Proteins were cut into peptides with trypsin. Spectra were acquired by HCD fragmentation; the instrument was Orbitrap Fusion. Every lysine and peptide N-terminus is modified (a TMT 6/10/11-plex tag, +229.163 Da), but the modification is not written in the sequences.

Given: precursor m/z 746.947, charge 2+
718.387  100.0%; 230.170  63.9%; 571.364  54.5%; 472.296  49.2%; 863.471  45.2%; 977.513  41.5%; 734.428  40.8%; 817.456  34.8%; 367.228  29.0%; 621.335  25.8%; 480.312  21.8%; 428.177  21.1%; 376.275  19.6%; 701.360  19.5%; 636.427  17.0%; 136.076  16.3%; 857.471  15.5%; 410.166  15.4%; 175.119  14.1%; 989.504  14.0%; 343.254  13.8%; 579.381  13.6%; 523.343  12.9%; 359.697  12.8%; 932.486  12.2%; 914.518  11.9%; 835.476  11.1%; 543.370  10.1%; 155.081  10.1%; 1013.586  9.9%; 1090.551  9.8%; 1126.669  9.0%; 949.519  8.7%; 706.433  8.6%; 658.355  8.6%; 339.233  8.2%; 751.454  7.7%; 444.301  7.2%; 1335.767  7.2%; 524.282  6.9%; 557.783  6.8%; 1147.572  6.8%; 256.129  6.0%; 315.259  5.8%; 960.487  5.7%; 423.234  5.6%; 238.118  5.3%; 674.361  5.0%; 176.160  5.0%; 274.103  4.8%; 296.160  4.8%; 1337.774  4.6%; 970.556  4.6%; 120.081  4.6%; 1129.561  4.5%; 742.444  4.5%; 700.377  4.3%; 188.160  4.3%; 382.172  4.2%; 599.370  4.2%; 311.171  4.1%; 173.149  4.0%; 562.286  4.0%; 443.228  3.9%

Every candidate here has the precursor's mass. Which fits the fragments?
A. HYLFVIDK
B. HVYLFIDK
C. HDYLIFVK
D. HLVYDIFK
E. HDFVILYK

The answer is HLVYDIFK, option D. The matched b and y ions number 3 for A, 5 for B, 3 for C, 13 for D and 3 for E.

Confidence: 0.99
Marked peaks:
| m/z | ion |
|---|---|
| 376.275 | y1 |
| 523.343 | y2 |
| 636.427 | y3 |
| 751.454 | y4 |
| 914.518 | y5 |
| 1013.586 | y6 |
| 1126.669 | y7 |
| 367.228 | b1 |
| 480.312 | b2 |
| 579.381 | b3 |
| 742.444 | b4 |
| 857.471 | b5 |
| 970.556 | b6 |
| 734.428 | y4-NH3 |
| 339.233 | a1 |
| 120.081 | imm(F) |
| 136.076 | imm(Y) |
| 230.170 | whole tag |